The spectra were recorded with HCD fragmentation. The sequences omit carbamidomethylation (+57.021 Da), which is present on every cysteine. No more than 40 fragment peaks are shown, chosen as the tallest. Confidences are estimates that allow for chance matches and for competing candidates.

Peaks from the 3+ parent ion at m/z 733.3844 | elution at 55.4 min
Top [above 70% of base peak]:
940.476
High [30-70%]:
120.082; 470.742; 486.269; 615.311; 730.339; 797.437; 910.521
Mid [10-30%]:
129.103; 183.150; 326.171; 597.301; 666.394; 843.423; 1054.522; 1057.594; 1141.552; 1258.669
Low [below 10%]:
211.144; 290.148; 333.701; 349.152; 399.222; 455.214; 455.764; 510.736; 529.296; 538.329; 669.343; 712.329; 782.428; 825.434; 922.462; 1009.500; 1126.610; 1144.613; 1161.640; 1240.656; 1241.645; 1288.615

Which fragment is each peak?
290.148: y2 +RD, 486.269: y4 +PV, 615.311: y5 +E, 730.339: y6 +D, 843.423: y7 +L, 940.476: y8 +P, 470.742: y8(2+), 1054.522: y9 +N, 1141.552: y10 +S, 1288.615: y11 +F, 666.394: b6, 333.701: b6(2+), 797.437: b7 +M, 399.222: b7(2+), 910.521: b8 +L, 455.764: b8(2+), 1057.594: b9 +F, 529.296: b9(2+), 1144.613: b10 +S, 1258.669: b11 +N, 597.301: y5-H2O, 712.329: y6-H2O, 922.462: y8-H2O, 1126.610: b10-H2O, 1240.656: b11-H2O, 1241.645: b11-NH3, 183.150: int. PL-CO, 211.144: int. PL, 326.171: int. PLD, 349.152: int. FSN, 455.214: int. PLDE, 669.343: int. PVNVQM, 120.082: imm F

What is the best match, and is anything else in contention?
1. KPVNVQMLFSNPLDEPVRD	0.99

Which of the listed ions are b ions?
b6, b7, b8, b9, b10 and b11.

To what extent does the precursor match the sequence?
The calculated m/z is 733.3807, so the error is +5.1 ppm.